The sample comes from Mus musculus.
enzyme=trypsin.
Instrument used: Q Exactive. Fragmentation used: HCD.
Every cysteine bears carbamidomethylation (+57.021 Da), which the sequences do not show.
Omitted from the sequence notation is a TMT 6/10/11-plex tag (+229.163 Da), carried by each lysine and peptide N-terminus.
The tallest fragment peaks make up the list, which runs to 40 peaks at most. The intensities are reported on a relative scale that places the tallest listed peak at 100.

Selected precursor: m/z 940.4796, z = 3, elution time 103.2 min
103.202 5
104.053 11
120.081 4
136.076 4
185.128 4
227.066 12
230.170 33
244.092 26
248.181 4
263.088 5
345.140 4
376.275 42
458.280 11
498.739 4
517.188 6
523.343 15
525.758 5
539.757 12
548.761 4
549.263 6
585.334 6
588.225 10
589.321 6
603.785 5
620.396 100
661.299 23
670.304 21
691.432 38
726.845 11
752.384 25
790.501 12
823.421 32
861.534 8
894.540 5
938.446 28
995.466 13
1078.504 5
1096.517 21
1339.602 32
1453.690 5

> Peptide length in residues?
Its length is 21 residues.

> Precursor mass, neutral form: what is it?
Mass (neutral) 2818.417 Da, computed as (m/z − 1.00728) × 3.

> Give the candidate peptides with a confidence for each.
  IDMYADGTQDLMMMIAVAPFK	secure

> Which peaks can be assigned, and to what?
m/z 376.275: y1 +K
m/z 523.343: y2 +F
m/z 620.396: y3 +P
m/z 691.432: y4 +A
m/z 790.501: y5 +V
m/z 861.534: y6 +A
m/z 458.280: b2 +ID
m/z 589.321: b3 +M
m/z 752.384: b4 +Y
m/z 823.421: b5 +A
m/z 938.446: b6 +D
m/z 995.466: b7 +G
m/z 1096.517: b8 +T
m/z 1339.602: b10 +QD
m/z 1078.504: b8-18
m/z 185.128: int. IA
m/z 244.092: int. QD
m/z 263.088: int. MM
m/z 345.140: int. TQD
m/z 104.053: imm M
m/z 120.081: imm F
m/z 136.076: imm Y
m/z 230.170: whole tag

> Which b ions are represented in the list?
b2, b3, b4, b5, b6, b7, b8 and b10.

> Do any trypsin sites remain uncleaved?
No site was missed.

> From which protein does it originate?
Glutathione S-transferase A4 (Gsta4, P24472), residues 92 to 112.